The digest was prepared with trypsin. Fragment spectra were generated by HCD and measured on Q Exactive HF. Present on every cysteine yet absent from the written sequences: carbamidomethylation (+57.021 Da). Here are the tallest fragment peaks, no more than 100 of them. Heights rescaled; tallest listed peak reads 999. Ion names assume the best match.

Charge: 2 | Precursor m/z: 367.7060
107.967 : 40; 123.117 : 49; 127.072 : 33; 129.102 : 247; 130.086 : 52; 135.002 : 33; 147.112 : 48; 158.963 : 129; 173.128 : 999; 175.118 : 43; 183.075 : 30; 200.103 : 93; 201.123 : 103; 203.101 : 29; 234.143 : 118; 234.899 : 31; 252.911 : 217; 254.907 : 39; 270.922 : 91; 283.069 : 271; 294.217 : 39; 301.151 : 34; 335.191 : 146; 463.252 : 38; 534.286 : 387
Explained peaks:
y1: 147.11
y2: 234.14
y3: 335.19
y4: 463.25
y5: 534.29
b2: 201.12
y1-H2O: 129.10
y1-NH3: 130.09
a2: 173.13
int. AQ: 200.10
int. AQT: 301.15
Assignment: SLAQTSK (prob. 99%)
PTMs: none
Chemical formula: C30H55N9O12
Calculated mass: 733.3970 Da
Precursor error: +0.6 ppm
Intensity explained: 68%
Protein: NACHT, LRR and PYD domains-containing protein 3 (Nlrp3, Q8R4B8)
Protein's organism: Mus musculus
Observed mass: 733.397 Da
Order not shown by the fragments: S1-L2